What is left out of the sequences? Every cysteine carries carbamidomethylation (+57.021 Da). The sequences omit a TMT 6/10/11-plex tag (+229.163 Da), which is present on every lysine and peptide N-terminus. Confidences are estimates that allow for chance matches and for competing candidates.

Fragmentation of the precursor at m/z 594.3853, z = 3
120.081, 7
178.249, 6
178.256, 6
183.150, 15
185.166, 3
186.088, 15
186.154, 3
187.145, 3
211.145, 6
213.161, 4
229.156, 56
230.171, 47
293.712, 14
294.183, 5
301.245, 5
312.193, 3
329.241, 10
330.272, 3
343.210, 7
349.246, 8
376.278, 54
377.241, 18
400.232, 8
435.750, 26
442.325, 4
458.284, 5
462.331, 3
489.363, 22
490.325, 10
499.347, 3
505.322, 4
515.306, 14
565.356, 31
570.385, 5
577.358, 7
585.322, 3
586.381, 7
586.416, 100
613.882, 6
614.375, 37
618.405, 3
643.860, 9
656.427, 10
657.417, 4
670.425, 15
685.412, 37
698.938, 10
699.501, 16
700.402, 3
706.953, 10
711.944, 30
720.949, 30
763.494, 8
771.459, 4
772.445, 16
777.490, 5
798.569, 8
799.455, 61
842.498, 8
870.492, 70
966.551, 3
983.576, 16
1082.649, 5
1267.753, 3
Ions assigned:
* 376.278 = y1
* 489.363 = y2
* 586.416 = y3
* 293.712 = y3^2
* 699.501 = y4
* 798.569 = y5
* 329.241 = b1
* 458.284 = b2
* 515.306 = b3
* 614.375 = b4
* 685.412 = b5
* 799.455 = b6
* 870.492 = b7
* 983.576 = b8
* 1082.649 = b9
* 966.551 = b8-NH3
* 301.245 = a1
* 586.381 = a4
* 657.417 = a5
* 771.459 = a6
* 842.498 = a7
* 183.150 = int LP-CO
* 185.166 = int IV-CO
* 186.088 = int AN
* 211.145 = int LP
* 213.161 = int IV
* 230.171 = cleaved tag
Leading candidate: VEGVANAIVLPIK
P(correct): 99%
PTMs: only the fixed ones
Elemental formula: C77[13C]8H147N17[15N]2O21
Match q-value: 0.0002
Source protein: D-alanine--D-alanyl carrier protein ligase (dltA, B8FZF0)
Taxon: Desulfitobacterium hafniense
Observed mass: 1780.134 Da
Stretches of unproven order: none

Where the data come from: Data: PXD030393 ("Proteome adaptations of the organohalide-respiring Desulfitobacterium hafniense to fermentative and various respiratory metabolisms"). Species of origin: Desulfitobacterium hafniense DCB-2. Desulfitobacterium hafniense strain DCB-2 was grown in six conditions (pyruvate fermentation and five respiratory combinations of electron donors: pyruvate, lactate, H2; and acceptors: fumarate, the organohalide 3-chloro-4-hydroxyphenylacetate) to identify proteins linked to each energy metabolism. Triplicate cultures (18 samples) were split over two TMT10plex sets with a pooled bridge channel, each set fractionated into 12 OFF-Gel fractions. Sample details: strain: DCB-2; material: cells; extract: OFF-Gel peptide fraction; fraction: 07. Proteins were proteolysed with trypsin. Spectra were acquired by HCD fragmentation; the instrument was Orbitrap Fusion Lumos.